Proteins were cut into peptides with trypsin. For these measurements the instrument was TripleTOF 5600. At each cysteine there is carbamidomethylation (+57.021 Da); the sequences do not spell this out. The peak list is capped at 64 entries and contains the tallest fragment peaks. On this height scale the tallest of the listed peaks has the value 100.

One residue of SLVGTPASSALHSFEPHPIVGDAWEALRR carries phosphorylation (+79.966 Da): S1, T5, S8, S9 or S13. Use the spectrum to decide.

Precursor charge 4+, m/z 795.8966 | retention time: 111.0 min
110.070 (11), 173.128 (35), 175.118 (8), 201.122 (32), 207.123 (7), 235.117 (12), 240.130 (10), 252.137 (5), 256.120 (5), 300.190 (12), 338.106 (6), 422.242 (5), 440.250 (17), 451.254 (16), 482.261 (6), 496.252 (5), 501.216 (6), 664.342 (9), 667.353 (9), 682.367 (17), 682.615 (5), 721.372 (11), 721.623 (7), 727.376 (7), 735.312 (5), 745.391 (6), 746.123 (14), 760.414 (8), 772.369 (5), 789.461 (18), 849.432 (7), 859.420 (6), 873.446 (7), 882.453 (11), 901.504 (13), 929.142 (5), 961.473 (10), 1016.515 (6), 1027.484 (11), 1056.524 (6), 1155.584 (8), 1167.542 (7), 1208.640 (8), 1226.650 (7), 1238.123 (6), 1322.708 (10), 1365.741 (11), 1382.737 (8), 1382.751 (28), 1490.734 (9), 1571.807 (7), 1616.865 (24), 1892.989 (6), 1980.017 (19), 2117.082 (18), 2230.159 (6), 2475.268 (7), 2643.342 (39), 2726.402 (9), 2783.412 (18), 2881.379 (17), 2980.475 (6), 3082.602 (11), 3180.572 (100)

Assigned site T5: SLVGT[Phospho]PASSALHSFEPHPIVGDAWEALRR. Ion(s) y23 3+ at 849.432, y22 at 2475.268 and y24 at 2643.342: match for T5, no match for S8. Ion(s) b2 at 201.122, b3 at 300.190 and y26 at 2881.379: match for T5, no match for S1. When tested against y23 3+ at 849.432, y22 at 2475.268 and y24 at 2643.342, the placement at T5 holds and the placement at S9 does not.

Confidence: very likely
Fragment assignments: 3180.57 precursor, 2643.34 y24, 173.13 a2, 201.12 b2, 1382.75 y12, 1616.87 y14, 1980.02 y17, 2117.08 y18, 2783.41 y26-H3PO4, 2881.38 y26, 440.25 b5-H3PO4, 451.25 y7 2+, 901.50 y7, 235.12 int(PH), 300.19 b3, 110.07 imm H, 1365.74 y12-NH3, 1490.73 y27 2+, 2726.40 y25-H3PO4, 760.41 y13 2+, 1155.58 y10-NH3, 175.12 y1, 849.43 y23 3+, 2475.27 y22, 207.12 int(PH-CO), 873.45 y15 2+, 2980.48 y27, 1892.99 y16, 1238.12 y22 2+, 1016.52 y8, 1056.52 y9-NH3, 482.26 int(PIVGD), 2230.16 y19